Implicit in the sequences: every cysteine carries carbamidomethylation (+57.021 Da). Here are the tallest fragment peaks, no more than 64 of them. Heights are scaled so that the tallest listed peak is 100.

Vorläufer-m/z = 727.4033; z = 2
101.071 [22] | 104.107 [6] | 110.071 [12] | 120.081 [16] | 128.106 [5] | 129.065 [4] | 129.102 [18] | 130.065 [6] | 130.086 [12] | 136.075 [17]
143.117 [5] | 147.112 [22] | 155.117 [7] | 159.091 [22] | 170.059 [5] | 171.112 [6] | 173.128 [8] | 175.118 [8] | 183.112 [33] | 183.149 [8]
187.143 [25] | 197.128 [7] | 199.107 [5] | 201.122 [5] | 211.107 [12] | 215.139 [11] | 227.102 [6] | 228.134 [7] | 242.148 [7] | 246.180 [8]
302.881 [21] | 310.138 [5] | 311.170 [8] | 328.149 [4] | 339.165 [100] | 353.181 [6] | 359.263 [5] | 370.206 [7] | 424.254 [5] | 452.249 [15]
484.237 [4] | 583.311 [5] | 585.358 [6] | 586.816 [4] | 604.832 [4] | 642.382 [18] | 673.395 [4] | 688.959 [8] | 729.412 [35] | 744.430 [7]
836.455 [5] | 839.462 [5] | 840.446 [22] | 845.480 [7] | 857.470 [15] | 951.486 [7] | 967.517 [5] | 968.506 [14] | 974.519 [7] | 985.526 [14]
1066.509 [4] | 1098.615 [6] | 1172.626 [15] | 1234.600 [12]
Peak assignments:
m/z 339.165: b3-17
m/z 729.412: y7
m/z 147.112: y1
m/z 840.446: y8-17
m/z 101.071: a1
m/z 129.102: y1-18
m/z 642.382: y6
m/z 452.249: b4-17
m/z 857.470: y8
m/z 985.526: y9
m/z 968.506: y9-17
m/z 130.086: y1-17
m/z 211.107: b2-17
m/z 246.180: y2
m/z 228.134: b2
m/z 370.206: int QLQ
m/z 242.148: int QL
m/z 227.102: int PE
m/z 1098.615: y10
m/z 585.358: y5
m/z 199.107: int PE-28
m/z 359.263: y3
m/z 839.462: y8-18
m/z 967.517: y9-18
m/z 604.832: y11-18(2+)
Proposed peptide: QVQLQQSGPELVK (confidence 0.99)
Molecular formula: C63H108N18O21; Precursor mass error: -1.1 ppm; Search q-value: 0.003; Neutral mass: 1452.792 Da

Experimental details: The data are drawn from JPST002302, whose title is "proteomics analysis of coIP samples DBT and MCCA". Organism of origin: Mus musculus. Sample details: genotype: wild type; treatment: IgG control pull-down. Proteins were subjected to digestion with trypsin. The instrument was Q Exactive, and the fragmentation method was HCD.